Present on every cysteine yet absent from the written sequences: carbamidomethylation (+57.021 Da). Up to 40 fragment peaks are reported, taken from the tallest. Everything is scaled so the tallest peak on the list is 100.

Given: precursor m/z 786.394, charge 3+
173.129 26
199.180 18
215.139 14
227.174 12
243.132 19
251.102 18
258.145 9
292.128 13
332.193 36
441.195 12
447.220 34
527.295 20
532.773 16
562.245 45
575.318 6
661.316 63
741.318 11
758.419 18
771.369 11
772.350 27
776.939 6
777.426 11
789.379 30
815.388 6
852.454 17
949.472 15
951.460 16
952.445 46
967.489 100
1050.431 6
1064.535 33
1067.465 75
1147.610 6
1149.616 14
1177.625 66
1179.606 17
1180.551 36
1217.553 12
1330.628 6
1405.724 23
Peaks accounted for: 332.193 is y3 | 447.220 is y4 | 562.245 is y5 | 661.316 is y6 | 789.379 is y7 | 952.445 is y8 | 1067.465 is y9 | 1180.551 is y10 | 227.174 is b2 | 527.295 is b4 | 852.454 is b7 | 967.489 is b8 | 1064.535 is b9 | 532.773 is b9^2+ | 1177.625 is b10 | 1405.724 is b12 | 258.145 is y2-NH3 | 771.369 is y7-H2O | 772.350 is y7-NH3 | 1050.431 is y9-NH3 | 949.472 is b8-H2O | 199.180 is a2 | 292.128 is internal-YQ | 441.195 is internal-PLDD
Top hit: LIYHPLDDPLLDYQVDDGQK (prob. 0.99)
Formula: C107H161N25O35 | Matched intensity: 79% | Bonds covered: 13 of 19 | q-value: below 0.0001 | Protein: DNA topoisomerase 2 (Top2, P15348) | Residues: 796-815 | Neutral mass: 2356.160 Da | Residues the ladder does not order: Y3-H4, P5-D7, G18-K20

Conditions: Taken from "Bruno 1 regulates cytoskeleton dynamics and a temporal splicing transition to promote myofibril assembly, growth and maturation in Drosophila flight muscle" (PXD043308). The sample was sourced from Drosophila melanogaster. Experimental condition: material: flight muscle. The protease used was trypsin. Fragment spectra were generated by HCD and measured on Q Exactive HF.